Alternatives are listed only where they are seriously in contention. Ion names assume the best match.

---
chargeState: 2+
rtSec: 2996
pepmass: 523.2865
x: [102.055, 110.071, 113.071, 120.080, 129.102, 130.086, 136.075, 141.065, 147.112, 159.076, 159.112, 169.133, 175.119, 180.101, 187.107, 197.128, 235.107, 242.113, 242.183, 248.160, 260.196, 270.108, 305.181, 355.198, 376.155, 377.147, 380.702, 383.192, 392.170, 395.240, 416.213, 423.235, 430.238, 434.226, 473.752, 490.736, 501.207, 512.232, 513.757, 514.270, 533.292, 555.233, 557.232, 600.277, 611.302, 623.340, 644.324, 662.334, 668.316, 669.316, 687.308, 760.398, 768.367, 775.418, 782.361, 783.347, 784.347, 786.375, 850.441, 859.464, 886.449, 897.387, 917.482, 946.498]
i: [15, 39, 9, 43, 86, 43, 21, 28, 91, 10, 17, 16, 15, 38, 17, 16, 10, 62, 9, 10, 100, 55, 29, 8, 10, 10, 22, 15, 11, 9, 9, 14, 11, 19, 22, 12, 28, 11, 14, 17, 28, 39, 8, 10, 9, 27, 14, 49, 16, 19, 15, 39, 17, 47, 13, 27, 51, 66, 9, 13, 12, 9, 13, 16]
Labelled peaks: H immonium (110.071), F immonium (120.080), y1-H2O+ (129.102), y1-NH3+ (130.086), y1+ (147.112), a2+ (159.112), b2+ (187.107), y2+ (260.196), y6++ (380.702), a4+ (395.240), b4+ (423.235), y7++ (430.238), y8++ (473.752), HTFD internal (501.207), y5+ (623.340), y6+ (760.398), b7-H2O+ (768.367), b7+ (786.375), y7+ (859.464), y8+ (946.498)
Suggested sequence: VSVHTFDIK
How sure: confident, 99%
Close rivals: -
Elemental formula: C48H76N12O14
Monoisotopic mass: 1044.5604 Da
Precursor error: -1.9 ppm
Share of listed intensity explained: 45%
Bonds covered: 6 of 8
Observed mass: 1044.558 Da
Residues the ladder does not order: T5-D7
Another precursor seems to contribute: LM(+15.99)DIGC(+57.02)YR (2+, m/z 522.23): y1+ (175.119), b3+ (376.155), y4+ (555.233), y5+ (668.316), y6+ (783.347)

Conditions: The enzyme used for digestion was trypsin. Fragmentation: HCD; instrument: Orbitrap Exploris 480.